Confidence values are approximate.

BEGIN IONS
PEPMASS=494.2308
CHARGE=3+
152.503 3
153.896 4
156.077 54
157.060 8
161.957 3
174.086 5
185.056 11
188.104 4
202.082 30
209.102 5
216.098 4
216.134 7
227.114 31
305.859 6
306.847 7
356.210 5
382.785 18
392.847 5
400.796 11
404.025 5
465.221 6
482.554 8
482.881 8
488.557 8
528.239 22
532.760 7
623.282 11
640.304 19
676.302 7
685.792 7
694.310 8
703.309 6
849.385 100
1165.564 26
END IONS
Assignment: SNNTSKPSHSVDAH
Certainty: very strong, 99%
Modified residues: none
Formula: C59H93N21O24
Precursor mass error: +0.2 ppm
Matched intensity: 75%
Cleavages seen: 8 of 13
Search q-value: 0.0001
Protein match: Histone-binding protein RBBP4 (RBBP4, Q09028)
Location: 259-272
Protein's organism: Homo sapiens
Precursor neutral mass: 1479.671 Da
Order not fixed by the main ion series: S5-K6, P7-H9, S10-D12
Peak labels: y8 849.385, y1 156.077, y2 227.114, b2 202.082, y11 1165.564, y5 528.239, y12++ 640.304, b2-NH3 185.056, int. PSHSVD 623.282, precursor-NH3+++ 488.557, y10++ 532.760, int. SK 216.134, y13+++ 465.221, y2-H2O 209.102, a2 174.086, int. NT 216.098, int. NT-CO 188.104

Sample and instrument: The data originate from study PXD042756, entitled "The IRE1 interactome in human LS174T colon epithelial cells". Organism(s): Homo sapiens. Recorded for this sample: strain: LS174T; material: colon epithelial cell line. Protease for the digest: trypsin. Note that the instrument was Q Exactive. Fragments with a clear isotope pattern were recalculated as singly charged ions.